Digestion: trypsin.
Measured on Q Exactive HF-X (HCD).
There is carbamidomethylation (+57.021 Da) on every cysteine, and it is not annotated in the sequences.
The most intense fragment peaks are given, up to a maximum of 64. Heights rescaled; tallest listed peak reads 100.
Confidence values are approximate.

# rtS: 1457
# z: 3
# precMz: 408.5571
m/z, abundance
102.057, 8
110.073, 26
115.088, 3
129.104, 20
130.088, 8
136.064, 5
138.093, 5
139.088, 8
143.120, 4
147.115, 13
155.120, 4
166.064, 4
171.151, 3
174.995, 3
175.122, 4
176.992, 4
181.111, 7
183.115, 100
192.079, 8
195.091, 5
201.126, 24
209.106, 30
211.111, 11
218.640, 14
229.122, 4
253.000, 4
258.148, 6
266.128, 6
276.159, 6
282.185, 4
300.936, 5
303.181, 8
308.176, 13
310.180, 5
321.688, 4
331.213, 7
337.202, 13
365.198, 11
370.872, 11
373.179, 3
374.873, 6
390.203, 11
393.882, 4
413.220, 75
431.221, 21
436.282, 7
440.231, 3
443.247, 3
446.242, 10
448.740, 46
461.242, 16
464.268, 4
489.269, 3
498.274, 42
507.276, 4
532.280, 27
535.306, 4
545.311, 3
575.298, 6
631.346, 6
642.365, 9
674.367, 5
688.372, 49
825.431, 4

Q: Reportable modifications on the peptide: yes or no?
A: No.

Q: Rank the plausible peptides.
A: EVVAHGVAANEK
ID confidence: 99%

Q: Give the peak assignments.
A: 102.057 [a1], 110.073 [imm. H], 129.104 [y1-H2O], 130.088 [y1-NH3], 147.115 [y1], 181.111 [internal-AH-CO], 195.091 [internal-HG], 201.126 [a2], 209.106 [internal-AH], 211.111 [b2-H2O], 229.122 [b2], 258.148 [y2-H2O], 266.128 [internal-AHG], 276.159 [y2], 308.176 [internal-VAH], 310.180 [b3-H2O], 365.198 [internal-VAHG], 373.179 [y3-NH3], 390.203 [y3], 413.220 [y8++], 448.740 [y9++], 461.242 [y4], 489.269 [y10-H2O++], 498.274 [y10++], 532.280 [y5], 575.298 [b6-H2O], 631.346 [y6], 674.367 [b7-H2O], 688.372 [y7], 825.431 [y8]

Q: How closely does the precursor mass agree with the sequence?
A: Using the theoretical m/z of 408.5508, one obtains an error of +15.4 ppm.

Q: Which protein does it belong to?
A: beta-glucosidase (CKN69_05180, A0A7Z8D0C9, Carnobacterium divergens), residues 270 to 281; number of other genes with the same peptide: 1.